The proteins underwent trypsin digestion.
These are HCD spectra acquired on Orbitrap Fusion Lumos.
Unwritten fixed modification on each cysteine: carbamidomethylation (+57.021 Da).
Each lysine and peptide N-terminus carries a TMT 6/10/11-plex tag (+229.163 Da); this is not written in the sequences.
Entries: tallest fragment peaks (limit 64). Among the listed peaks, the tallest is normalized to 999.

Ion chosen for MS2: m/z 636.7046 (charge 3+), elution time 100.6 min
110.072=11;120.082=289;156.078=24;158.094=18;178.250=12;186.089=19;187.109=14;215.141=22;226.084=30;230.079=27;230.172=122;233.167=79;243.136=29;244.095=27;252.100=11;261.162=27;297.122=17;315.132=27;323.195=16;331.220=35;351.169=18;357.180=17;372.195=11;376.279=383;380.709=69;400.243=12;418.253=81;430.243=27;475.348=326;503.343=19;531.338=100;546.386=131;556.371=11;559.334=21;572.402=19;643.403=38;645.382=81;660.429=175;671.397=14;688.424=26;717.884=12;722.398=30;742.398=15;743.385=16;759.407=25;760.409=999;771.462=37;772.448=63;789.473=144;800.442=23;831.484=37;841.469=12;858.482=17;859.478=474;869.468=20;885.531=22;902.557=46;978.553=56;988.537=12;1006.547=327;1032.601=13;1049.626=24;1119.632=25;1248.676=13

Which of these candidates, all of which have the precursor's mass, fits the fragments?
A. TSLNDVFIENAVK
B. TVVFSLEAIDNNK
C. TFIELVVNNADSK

Option A, TSLNDVFIENAVK.

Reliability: 99%
Identified fragments: [(760.41, "b5"), (859.48, "b6"), (376.28, "y1"), (1006.55, "b7"), (475.35, "y2"), (120.08, "immonium F"), (660.43, "y4"), (789.47, "y5"), (546.39, "y3"), (230.17, "tag ion"), (531.34, "b3"), (645.38, "b4"), (418.25, "b2"), (233.17, "internal FI-28"), (772.45, "y5-17"), (978.55, "a7"), (902.56, "y6"), (643.40, "y4-17"), (771.46, "y5-18"), (831.48, "a6"), (331.22, "b1"), (226.08, "internal EN-18"), (243.14, "internal IE"), (244.10, "internal EN"), (261.16, "internal FI"), (315.13, "internal ENA"), (230.08, "internal ND"), (1119.63, "b8"), (1049.63, "y7"), (885.53, "y6-17"), (215.14, "internal IE-28"), (503.34, "a3"), (186.09, "internal NA"), (158.09, "internal NA-28"), (297.12, "internal ENA-18"), (357.18, "internal IEN"), (743.39, "b5-17"), (742.40, "b5-18"), (1032.60, "y7-17"), (1248.68, "b9"), (988.54, "b7-18"), (841.47, "b6-18"), (400.24, "b2-18")]